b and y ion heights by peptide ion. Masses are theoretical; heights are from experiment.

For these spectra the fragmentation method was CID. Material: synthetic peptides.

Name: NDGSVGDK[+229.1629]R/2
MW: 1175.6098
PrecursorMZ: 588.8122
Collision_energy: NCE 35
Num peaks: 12
175.119 1 y1+
230.077 3 b2+
374.131 2 b4+
402.250 1 y5++
473.199 3 b5+
474.277 100 y7++
531.791 3 y8++
532.377 26 y2+
645.247 7 b7+
704.425 2 y4+
947.547 1 y7+
1002.505 3 b8+

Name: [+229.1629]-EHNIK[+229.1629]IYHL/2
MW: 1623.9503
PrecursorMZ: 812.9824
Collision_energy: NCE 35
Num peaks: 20
269.161 5 y2+
359.213 13 b1+
432.224 6 y3+
496.272 6 b2+
540.832 28 b5++
545.308 4 y4+
565.350 2 y7++
597.374 31 b6++
610.315 12 b3+
633.880 9 y8++
678.906 100 b7++
723.399 12 b4+
747.435 82 b8++
902.566 16 y5+
1015.650 6 y6+
1080.657 12 b5+
1129.693 10 y7+
1193.741 15 b6+
1266.752 15 y8+
1356.804 16 b7+

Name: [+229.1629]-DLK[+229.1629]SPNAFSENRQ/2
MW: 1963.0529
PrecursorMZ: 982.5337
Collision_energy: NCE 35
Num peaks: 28
345.197 6 b1+
417.220 9 y3+
458.281 2 b2+
557.337 2 b6++
592.856 2 b7++
633.295 3 y5+
666.390 2 b8++
709.906 3 b9++
753.897 6 y11++
774.427 3 b10++
780.363 4 y6+
810.439 100 y12++
815.539 17 b3+
831.449 4 b11++
851.401 5 y7+
902.571 10 b4+
909.499 45 b12++
965.444 12 y8+
1062.496 17 y9+
1113.667 5 b6+
1149.528 19 y10+
1184.704 4 b7+
1331.772 5 b8+
1418.804 2 b9+
1506.786 3 y11+
1547.847 8 b10+
1619.870 7 y12+
1661.890 2 b11+